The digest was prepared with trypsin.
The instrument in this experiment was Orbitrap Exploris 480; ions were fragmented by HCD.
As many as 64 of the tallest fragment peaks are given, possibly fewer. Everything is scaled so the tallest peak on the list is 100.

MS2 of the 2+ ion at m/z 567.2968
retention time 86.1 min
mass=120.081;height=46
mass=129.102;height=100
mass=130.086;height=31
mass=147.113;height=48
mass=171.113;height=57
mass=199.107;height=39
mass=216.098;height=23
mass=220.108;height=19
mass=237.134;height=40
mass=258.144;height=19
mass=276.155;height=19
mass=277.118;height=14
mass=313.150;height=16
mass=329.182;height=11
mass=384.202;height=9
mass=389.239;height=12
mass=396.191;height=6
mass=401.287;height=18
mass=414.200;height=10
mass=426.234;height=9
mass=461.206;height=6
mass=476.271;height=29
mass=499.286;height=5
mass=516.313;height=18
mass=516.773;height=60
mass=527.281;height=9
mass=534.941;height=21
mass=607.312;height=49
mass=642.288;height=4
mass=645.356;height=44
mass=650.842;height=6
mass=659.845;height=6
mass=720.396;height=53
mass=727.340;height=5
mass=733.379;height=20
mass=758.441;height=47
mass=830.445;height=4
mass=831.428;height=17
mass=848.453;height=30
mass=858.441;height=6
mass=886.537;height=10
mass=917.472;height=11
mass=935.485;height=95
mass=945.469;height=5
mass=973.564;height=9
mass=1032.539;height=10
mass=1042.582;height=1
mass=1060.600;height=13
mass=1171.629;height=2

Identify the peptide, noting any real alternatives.
TPSQIMSLEK [0.99]

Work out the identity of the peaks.
129.10 y1-H2O+, 130.09 y1-NH3+, 147.11 y1+, 171.11 a2+, 199.11 b2+, 216.10 internal SQ, 258.14 a3+, 276.16 y2+, 313.15 internal PSQ, 329.18 internal SQI, 389.24 y3+, 396.19 b4-H2O+, 414.20 b4+, 426.23 internal PSQI, 461.21 internal MSLE, 476.27 y4+, 499.29 a5+, 516.77 y9++, 527.28 b5+, 607.31 y5+, 720.40 y6+, 727.34 b7-H2O+, 830.45 y7-H2O+, 831.43 y7-NH3+, 848.45 y7+, 858.44 b8+, 917.47 y8-H2O+, 935.49 y8+, 1032.54 y9+

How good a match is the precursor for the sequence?
The calculated m/z equals 567.2972; accordingly, the error equals -0.7 ppm.

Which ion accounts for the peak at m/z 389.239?
m/z 389.239 corresponds to y3+, i.e. the last 3 residues (LEK), charge 1+.

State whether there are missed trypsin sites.
The peptide contains none.

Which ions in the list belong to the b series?
b2, b4, b5 and b8.